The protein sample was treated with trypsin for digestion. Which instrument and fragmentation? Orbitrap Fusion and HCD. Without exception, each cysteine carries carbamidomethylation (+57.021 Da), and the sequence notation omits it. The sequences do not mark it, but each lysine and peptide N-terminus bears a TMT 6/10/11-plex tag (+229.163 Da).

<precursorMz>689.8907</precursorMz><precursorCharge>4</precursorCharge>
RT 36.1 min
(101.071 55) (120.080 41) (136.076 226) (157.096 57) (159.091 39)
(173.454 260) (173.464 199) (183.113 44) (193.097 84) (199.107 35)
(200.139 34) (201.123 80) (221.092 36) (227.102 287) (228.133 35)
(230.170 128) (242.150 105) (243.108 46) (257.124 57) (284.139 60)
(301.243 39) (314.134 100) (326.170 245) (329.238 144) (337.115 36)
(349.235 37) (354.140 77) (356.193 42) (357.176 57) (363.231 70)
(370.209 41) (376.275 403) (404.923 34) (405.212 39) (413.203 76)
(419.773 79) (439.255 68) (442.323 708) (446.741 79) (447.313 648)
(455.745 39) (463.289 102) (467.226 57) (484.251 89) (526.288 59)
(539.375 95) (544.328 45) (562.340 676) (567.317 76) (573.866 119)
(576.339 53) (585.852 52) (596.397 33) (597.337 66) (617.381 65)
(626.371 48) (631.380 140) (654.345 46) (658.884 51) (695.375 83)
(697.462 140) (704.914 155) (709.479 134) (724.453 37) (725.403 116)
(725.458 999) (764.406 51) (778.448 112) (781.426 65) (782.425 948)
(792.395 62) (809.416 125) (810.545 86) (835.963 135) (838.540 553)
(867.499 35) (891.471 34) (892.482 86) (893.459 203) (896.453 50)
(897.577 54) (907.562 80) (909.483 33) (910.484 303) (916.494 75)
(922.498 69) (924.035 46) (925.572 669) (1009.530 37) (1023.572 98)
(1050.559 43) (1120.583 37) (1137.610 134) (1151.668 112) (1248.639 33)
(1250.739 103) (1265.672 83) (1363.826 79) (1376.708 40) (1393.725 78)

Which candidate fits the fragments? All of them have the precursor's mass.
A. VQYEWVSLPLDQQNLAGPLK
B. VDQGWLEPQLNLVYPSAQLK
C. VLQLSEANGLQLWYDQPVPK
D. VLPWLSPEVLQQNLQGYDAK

VLPWLSPEVLQQNLQGYDAK (D). Matched b and y ion counts: 2 for A, 2 for B, 3 for C and 21 for D.

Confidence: high, 99%
What each peak is: 101.071 [Imm-Q], 136.076 [Imm-Y], 159.091 [Imm-W], 183.113 [int LS-H2O], 193.097 [int GY-CO], 199.107 [int PE-CO], 200.139 [int NL-CO], 201.123 [int LS], 221.092 [int GY], 227.102 [int PE], 228.133 [int NL], 230.170 [cleaved tag], 242.150 [int LQ], 243.108 [int QN], 257.124 [int QQ], 284.139 [int PW], 301.243 [a1], 314.134 [int SPE], 326.170 [int PEV], 329.238 [b1], 356.193 [int QNL], 370.209 [int LQQ], 376.275 [y1], 413.203 [int SPEV], 439.255 [int PEVL], 442.323 [b2], 446.741 [y6-H2O^2], 447.313 [y2], 455.745 [y6^2], 484.251 [int LQQN], 539.375 [b3], 544.328 [y3-H2O], 562.340 [y3], 567.317 [int PEVLQ], 695.375 [int PEVLQQ], 697.462 [a4], 725.403 [y4], 725.458 [b4], 782.425 [y5], 810.545 [a5], 838.540 [b5], 893.459 [y6-NH3], 897.577 [a6], 907.562 [b6-H2O], 910.484 [y6], 916.494 [y14^2], 925.572 [b6], 1023.572 [y7], 1120.583 [y8-NH3], 1137.610 [y8], 1151.668 [b8], 1248.639 [y9-NH3], 1250.739 [b9], 1265.672 [y9], 1363.826 [b10], 1376.708 [y10-NH3], 1393.725 [y10]